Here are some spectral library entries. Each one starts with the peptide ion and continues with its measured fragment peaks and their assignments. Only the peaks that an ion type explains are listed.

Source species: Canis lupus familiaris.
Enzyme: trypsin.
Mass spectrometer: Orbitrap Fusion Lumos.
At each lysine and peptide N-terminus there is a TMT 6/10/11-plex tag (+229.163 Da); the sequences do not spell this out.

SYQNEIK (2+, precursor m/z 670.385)
230.170	100	intact tag
289.207	9	a1
317.202	29	b1
376.276	56	y1
452.271	12	a2
480.266	20	b2
489.360	33	y2
512.288	8	y6(2+)
608.325	22	b3
618.402	12	y3
661.872	30	prec-NH3(2+)
694.374	7	a4
722.370	19	b4
732.447	24	y4
823.417	17	a5
851.412	66	b5
860.505	18	y5
936.499	9	a6
964.496	24	b6
1023.569	19	y6
Estimated confidence: high, 99%

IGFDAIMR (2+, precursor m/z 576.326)
158.092	10	y1-NH3
175.119	48	y1
230.170	76	intact tag
289.133	31	y2-NH3
306.159	10	y2
315.259	30	a1
320.124	8	int. GFD
343.254	16	b1
391.161	12	int. GFDA
400.276	11	b2
490.280	86	y4
519.345	6	a3
547.344	7	b3
662.372	100	b4
705.410	8	a5
733.409	83	b5
809.398	35	y7
818.500	19	a6
846.493	37	b6
977.535	8	b7
Estimated confidence: high, 99%

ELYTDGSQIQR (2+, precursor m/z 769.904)
175.119	33	y1
230.170	69	intact tag
286.149	11	y2-NH3
303.176	11	y2
331.217	23	a1
359.213	69	b1
444.302	13	a2
472.296	33	b2
635.362	27	b3
688.374	100	y6
760.899	20	prec-H2O(2+)
851.435	54	b5
904.450	14	y8
908.461	20	b6
995.493	24	b7
1067.516	27	y9
1105.540	15	b8-H2O
1123.548	40	b8
1180.593	33	y10
Estimated confidence: high, 99%

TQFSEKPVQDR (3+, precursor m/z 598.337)
158.092	12	y1-NH3
175.119	100	y1
331.218	23	b1
459.276	30	b2
486.296	23	y6(2+)
592.335	32	prec-H2O(3+)
594.333	13	y8(2+)
614.327	45	y5
723.386	15	y10-NH3(2+)
731.897	29	y10(2+)
752.431	21	b9(2+)
822.422	24	b5
1179.681	78	b6
1334.726	16	y9
1375.801	30	b8
1618.885	81	b10
Estimated confidence: high, 99%

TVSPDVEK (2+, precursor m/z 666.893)
230.170	100	intact tag
303.223	12	a1
312.154	7	int. PDV
331.218	39	b1
376.276	47	y1
402.292	11	a2
412.276	7	b2-H2O
430.286	34	b2
489.323	8	a3
505.318	18	y2
517.319	33	b3
604.387	42	y3
657.890	14	prec-H2O(2+)
729.399	43	b5
816.467	55	y5
828.471	7	b6
903.499	38	y6
957.512	16	b7
1002.569	19	y7
Estimated confidence: high, 99%

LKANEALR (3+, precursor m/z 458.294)
112.087	7	Imm-R-NH3
158.092	16	y1-NH3
175.118	80	y1
230.170	100	intact tag
271.176	7	y2-NH3
315.259	12	a1
343.254	25	b1
359.240	20	y3
386.281	6	b3(2+)
602.327	6	y5
673.362	9	y6
700.512	6	b2
885.591	35	b4
986.640	40	a5
1014.635	69	b5
1030.620	7	y7
1057.678	17	a6
1085.672	27	b6
Estimated confidence: high, 99%